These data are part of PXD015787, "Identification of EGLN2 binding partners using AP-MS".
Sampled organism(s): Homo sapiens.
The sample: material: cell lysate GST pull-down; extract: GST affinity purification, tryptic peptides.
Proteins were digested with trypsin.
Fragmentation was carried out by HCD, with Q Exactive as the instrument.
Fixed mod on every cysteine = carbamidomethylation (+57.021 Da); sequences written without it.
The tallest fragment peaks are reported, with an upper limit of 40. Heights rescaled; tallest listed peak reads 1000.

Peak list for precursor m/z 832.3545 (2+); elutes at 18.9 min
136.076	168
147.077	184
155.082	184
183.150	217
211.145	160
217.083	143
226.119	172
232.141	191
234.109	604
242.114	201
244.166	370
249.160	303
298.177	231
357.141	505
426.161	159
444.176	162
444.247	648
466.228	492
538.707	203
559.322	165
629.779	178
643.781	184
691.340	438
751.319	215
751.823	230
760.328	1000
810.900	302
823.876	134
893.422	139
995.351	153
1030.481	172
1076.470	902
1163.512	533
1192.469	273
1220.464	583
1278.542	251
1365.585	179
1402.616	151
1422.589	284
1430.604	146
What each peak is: nothing assigned
Best hit: not identified
Observed mass: 1662.694 Da